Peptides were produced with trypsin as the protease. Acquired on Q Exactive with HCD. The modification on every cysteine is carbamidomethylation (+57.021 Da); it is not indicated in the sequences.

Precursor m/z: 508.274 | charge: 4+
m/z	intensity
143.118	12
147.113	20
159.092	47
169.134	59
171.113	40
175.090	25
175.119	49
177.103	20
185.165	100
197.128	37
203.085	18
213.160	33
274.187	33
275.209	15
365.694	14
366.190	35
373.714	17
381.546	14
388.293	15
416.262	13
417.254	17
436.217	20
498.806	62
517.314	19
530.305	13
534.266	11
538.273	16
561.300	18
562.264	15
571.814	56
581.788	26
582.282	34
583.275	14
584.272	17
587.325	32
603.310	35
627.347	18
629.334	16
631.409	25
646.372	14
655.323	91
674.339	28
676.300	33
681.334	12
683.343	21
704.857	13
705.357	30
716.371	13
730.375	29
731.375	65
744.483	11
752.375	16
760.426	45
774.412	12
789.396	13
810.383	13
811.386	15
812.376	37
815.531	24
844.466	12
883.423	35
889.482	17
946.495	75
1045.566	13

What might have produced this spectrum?
VIKDNGFNPVWNEEIKK, probability 0.99

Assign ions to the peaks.
a2 (185.165), y7 (946.495), y9²⁺ (571.814), imm. W (159.092), y6 (760.426), b2 (213.160), y1 (147.113), b8-NH3²⁺ (436.217), b6 (627.347), y3 (388.293), y2 (275.209), y5 (646.372), y9³⁺ (381.546), y8 (1045.566), b7 (774.412)

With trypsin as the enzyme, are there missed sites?
Yes; the enzyme missed 2, after K3 and K16.

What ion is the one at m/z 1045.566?
The m/z 1045.566 peak is y8, meaning the last 8 residues (VWNEEIKK), charge 1+.

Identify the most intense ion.
Ion: a2. m/z: 185.165. Corresponds to the first 2 residues (VI), charge 1+, minus CO.